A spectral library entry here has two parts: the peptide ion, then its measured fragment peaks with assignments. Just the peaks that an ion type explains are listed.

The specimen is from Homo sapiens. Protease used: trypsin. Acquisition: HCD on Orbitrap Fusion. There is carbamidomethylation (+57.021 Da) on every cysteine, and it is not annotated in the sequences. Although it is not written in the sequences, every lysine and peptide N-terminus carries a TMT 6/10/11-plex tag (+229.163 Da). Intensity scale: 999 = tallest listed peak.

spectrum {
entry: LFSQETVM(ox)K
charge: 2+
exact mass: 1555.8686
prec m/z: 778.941
MZ	Intensity	label
120.08	28	imm F
230.17	771	cleaved tag
315.26	246	a1
343.25	325	b1
376.27	195	y1
459.31	216	y2-CH4SO
462.33	66	a2
490.32	177	b2
523.31	28	y2
549.36	36	a3
558.38	79	y3-CH4SO
577.36	105	b3
659.43	110	y4-CH4SO
677.41	56	a4
705.41	150	b4
746.94	999	precursor-CH4SO²⁺
788.47	62	y5-CH4SO
806.46	71	a5
834.45	179	b5
852.48	24	y5
907.51	40	a6
916.52	47	y6-CH4SO
917.50	52	b6-H2O
935.50	159	b6
1006.58	190	a7
1016.57	38	b7-H2O
1034.56	118	b7
1117.61	51	b8-CH4SO
1150.63	180	y8-CH4SO
}
Certainty: 0.99

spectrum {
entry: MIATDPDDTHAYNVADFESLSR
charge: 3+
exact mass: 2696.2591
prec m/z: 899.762
MZ	Intensity	label
120.08	53	imm F
136.07	39	imm Y
158.09	49	y1-NH3
175.12	131	y1
181.11	60	internal HA-CO
209.10	82	internal HA
211.12	49	internal TH-CO
213.09	66	internal DP
230.17	310	cleaved tag
239.11	102	internal TH
245.13	41	y2-NH3
262.15	44	y2
310.15	70	internal THA
328.11	169	internal DPD
333.22	67	a1
358.20	34	y3-NH3
361.21	225	b1
446.30	54	a2
462.27	160	y4
474.29	200	b2
545.33	175	b3
566.22	78	internal PDDTH
637.26	73	internal PDDTHA
646.38	124	b4
654.81	46	b10-H2O²⁺
655.31	52	b10-H2O²⁺ iso1
663.81	64	b10²⁺
664.31	84	b10²⁺ iso1
699.33	96	b11²⁺
738.38	343	y6
743.39	53	b5-H2O
761.40	999	b5
837.89	49	b13²⁺
853.41	107	y7
924.43	242	y8
973.49	108	b7
1023.51	136	y9
1088.52	264	b8
1120.53	52	y10-NH3
1137.55	273	y10
1171.55	87	b9-H2O
1189.56	284	b9
1300.61	435	y11
1371.65	337	y12
1508.72	46	y13
}
Certainty: 0.99

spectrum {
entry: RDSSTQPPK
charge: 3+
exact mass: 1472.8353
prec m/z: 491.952
MZ	Intensity	label
193.64	64	b1²⁺
230.17	662	cleaved tag
237.17	153	y2²⁺
251.15	111	b2²⁺
285.69	238	y3²⁺
294.67	40	b3²⁺
376.28	835	y1
379.70	70	b5-H2O²⁺
388.71	98	b5²⁺
443.73	71	b6-H2O²⁺
452.74	395	b6²⁺
473.33	999	y2
484.28	49	b2-NH3
486.28	70	precursor-NH3³⁺
501.26	47	b7²⁺
570.38	395	y3
681.41	84	y4-NH3
748.41	64	a5
759.38	93	b5-NH3
776.41	111	b5
876.47	182	a6
904.47	159	b6
}
Certainty: 0.99

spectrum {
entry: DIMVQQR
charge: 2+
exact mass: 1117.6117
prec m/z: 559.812
MZ	Intensity	label
158.09	179	y1-NH3
175.12	726	y1
230.17	892	cleaved tag
286.15	136	y2-NH3
303.17	87	y2
345.20	364	b1
414.21	108	y3-NH3
430.29	115	a2
458.28	416	b2
551.30	52	precursor-NH3²⁺
589.32	999	b3
660.39	100	a4
661.34	132	y5
688.39	489	b4
774.43	613	y6
816.44	174	b5
}
Certainty: 0.98